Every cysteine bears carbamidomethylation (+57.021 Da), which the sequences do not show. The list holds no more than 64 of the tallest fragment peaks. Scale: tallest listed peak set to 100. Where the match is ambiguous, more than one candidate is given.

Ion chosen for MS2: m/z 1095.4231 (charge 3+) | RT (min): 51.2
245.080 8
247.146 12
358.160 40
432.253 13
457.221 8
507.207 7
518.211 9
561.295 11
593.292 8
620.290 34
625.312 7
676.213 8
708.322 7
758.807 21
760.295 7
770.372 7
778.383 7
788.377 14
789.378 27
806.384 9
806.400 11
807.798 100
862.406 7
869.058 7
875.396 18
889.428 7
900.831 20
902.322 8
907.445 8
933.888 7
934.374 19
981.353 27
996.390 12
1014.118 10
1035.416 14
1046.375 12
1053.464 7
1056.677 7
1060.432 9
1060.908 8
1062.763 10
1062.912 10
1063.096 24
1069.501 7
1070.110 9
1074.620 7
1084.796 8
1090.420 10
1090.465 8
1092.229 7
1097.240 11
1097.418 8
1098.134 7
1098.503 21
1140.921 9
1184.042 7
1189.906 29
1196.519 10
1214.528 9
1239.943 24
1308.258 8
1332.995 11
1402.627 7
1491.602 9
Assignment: EDIVYSVTCEQCWPES[Phospho]GECGPCEASVR
Confidence: 98%
Molecular formula: C131H199N36O53PS4
Calculated mass: 3283.2604 Da
Precursor error: -3.9 ppm
Share of listed intensity explained: 50%
Bonds covered: 13 of 26
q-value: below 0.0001
From protein: Ephrin type-A receptor 2 (EPHA2, P29317)
Position in protein: 358-384
Species: Homo sapiens
Residues whose order the peaks leave open: E1-D2, S6-V7, C9-E10, Q11-C12, P14-E18, G20-C22, A24-R27
Peak annotations: 245.080 [b2], 358.160 [b3], 432.253 [y4], 457.221 [b4], 518.211 [y9++], 561.295 [y5], 620.290 [b5], 758.807 [y14-H3PO4++], 788.377 [b7-H2O], 806.400 [b7], 807.798 [y14++], 875.396 [y8], 889.428 [b8-H2O], 900.831 [y15++], 907.445 [b8], 1035.416 [y9], 1060.432 [y18-H3PO4++], 1062.763 [parent-H3PO4+++], 1063.096 [parent-H3PO4+++ isotope], 1196.519 [b10], 1239.943 [y20++], 1332.995 [y22++]

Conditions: Sample origin: Homo sapiens. Protease: trypsin. The peptides were measured on autoflex.